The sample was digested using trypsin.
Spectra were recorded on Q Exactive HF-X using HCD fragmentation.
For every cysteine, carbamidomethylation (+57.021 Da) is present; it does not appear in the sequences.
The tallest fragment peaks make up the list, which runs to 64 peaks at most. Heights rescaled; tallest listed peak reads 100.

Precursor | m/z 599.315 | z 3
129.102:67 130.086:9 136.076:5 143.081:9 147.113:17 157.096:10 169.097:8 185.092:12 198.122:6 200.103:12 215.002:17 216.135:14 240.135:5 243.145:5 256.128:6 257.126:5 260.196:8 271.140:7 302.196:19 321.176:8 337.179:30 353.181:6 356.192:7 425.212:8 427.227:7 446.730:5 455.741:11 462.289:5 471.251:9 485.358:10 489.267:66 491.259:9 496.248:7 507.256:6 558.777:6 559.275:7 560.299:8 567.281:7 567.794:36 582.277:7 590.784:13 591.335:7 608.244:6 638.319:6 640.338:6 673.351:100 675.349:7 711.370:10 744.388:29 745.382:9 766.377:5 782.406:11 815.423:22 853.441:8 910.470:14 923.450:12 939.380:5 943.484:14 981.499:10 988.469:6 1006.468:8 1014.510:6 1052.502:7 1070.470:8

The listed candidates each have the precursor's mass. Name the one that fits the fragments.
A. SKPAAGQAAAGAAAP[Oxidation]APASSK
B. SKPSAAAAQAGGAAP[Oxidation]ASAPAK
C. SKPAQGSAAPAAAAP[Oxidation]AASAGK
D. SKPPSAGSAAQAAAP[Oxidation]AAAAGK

Answer: A
How many b and y ions does each candidate match? 22 for A, 4 for B, 3 for C and 3 for D.

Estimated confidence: 90%
Annotation:
- y1-H2O, 129.102
- y1-NH3, 130.086
- int(AA), 143.081
- y1, 147.113
- b3^2, 157.096
- int(PA), 169.097
- int(AP[Oxidation]), 185.092
- b2-H2O, 198.122
- int(QA), 200.103
- b2, 216.135
- int(PAA), 240.135
- int(AAP[Oxidation]), 256.128
- int(QAA), 271.140
- y3, 321.176
- y7^2, 337.179
- int(AP[Oxidation]AP), 353.181
- b8^2, 356.192
- int(PAAGQ), 425.212
- b10^2, 427.227
- b11-H2O^2, 446.730
- b11^2, 455.741
- y5-H2O, 471.251
- y5, 489.267
- b12^2, 491.259
- int(PAAGQA), 496.248
- y6, 560.299
- b7, 640.338
- y7, 673.351
- b8, 711.370
- y8, 744.388
- b9, 782.406
- y9, 815.423
- b10, 853.441
- b11, 910.470
- y11, 943.484
- b12, 981.499
- y12, 1014.510